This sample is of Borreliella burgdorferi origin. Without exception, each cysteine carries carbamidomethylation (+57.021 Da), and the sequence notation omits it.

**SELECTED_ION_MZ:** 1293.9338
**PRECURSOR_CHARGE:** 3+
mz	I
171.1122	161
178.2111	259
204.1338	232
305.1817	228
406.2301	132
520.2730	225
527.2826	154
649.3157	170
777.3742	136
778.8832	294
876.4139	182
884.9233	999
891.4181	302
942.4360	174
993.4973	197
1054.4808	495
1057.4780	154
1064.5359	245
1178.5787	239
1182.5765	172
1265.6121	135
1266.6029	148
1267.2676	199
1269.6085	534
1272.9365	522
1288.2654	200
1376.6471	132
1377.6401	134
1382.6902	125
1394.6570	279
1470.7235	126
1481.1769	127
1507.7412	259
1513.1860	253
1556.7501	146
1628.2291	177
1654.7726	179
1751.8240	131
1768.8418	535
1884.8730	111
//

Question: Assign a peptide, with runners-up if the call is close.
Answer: VALDQVTEHANSELM(ox)LNDDPDSSISKYNQENTTGK
How sure: high, 99%
Other candidates: none in contention

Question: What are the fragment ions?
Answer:
- y2, 204.1338
- y3, 305.1817
- y4, 406.2301
- y5, 520.2730
- y6, 649.3157
- y7, 777.3742
- y8, 891.4181
- y9, 1054.4808
- y10, 1182.5765
- y11, 1269.6085
- y12, 1382.6902
- y14, 1556.7501
- y14^2, 778.8832
- y16, 1768.8418
- y16^2, 884.9233
- y17^2, 942.4360
- b2, 171.1122
- b5, 527.2826
- b9, 993.4973
- b10, 1064.5359
- b11, 1178.5787
- b12, 1265.6121
- b13, 1394.6570
- b14, 1507.7412
- b15, 1654.7726
- y16-NH3, 1751.8240
- y16-NH3^2, 876.4139
- b13-H2O, 1376.6471
- b13-NH3, 1377.6401
- prec-NH3^3, 1288.2654
- b12 13C, 1266.6029

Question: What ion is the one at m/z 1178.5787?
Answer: Ion: b11. m/z: 1178.5787. Corresponds to the first 11 residues (VALDQVTEHAN), charge 1+.

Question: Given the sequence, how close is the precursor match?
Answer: The error is +1.1 ppm relative to the theoretical m/z of 1293.9324.

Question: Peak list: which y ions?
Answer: y2, y3, y4, y5, y6, y7, y8, y9, y10, y11, y12, y14, y16 and y17.

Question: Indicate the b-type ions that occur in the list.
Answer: b2, b5, b9, b10, b11, b12, b13, b14 and b15.